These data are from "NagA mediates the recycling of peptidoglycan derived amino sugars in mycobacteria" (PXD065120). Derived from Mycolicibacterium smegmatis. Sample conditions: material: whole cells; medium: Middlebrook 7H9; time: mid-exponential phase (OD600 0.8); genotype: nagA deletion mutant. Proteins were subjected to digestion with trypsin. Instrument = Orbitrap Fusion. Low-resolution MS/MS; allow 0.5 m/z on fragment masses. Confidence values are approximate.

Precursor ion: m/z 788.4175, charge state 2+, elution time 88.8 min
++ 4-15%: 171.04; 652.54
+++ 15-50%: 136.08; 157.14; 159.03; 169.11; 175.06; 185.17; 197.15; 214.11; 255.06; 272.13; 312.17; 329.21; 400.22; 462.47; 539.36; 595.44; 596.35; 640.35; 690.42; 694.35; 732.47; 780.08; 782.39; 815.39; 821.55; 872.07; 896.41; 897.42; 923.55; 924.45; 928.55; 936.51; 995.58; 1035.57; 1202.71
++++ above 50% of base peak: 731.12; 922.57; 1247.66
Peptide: DGRPVDFGSFLIPR
Reliability: high
Modified residues: none; Matched intensity: 35%; Bond coverage: 6 of 13; Source protein: Flavin-dependent monooxygenase, oxygenase subunit HsaA (MSMEI_5877, I7FLY1); Taxon: Mycolicibacterium smegmatis; Observed mass: 1574.820 Da; Residues the ladder does not order: G2-R3, P4-D6, F7-G8, S9-I12
Fragment assignments: y1-H2O at 157.14; y1 at 175.06; y2 at 272.13; b3-NH3 at 312.17; b3 at 329.21; b6 at 640.35; y13^2 at 731.12; y6 at 732.47; y8 at 936.51; y11 at 1247.66